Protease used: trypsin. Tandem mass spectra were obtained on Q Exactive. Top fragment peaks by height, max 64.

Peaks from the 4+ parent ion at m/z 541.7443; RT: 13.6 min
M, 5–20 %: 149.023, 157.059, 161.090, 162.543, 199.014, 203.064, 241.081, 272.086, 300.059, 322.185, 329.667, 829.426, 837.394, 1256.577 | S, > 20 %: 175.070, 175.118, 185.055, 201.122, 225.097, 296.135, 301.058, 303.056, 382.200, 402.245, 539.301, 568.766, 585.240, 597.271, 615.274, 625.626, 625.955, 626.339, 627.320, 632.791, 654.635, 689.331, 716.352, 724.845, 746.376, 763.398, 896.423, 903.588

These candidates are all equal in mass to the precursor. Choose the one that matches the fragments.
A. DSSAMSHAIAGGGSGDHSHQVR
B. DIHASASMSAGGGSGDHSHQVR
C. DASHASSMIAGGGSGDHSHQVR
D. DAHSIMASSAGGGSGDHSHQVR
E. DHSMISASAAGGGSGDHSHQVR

Candidate A. Series b and y, matched ions: 15 for A, 10 for B, 11 for C, 10 for D and 10 for E.

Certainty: 99%
Labelled peaks:
mz,ion
175.118,y1
402.245,y3
539.301,y4
626.339,y5
763.398,y6
382.200,y6++
568.766,y11++
597.271,y12++
632.791,y13++
689.331,y14++
724.845,y15++
625.626,y19+++
654.635,y20+++
203.064,b2
615.274,b14++
746.376,y6-NH3
716.352,y15-NH3++
185.055,b2-H2O
272.086,b3-H2O
175.070,a2
225.097,internal SH
296.135,internal SHA
322.185,internal HAI
625.955,y19+++ 13C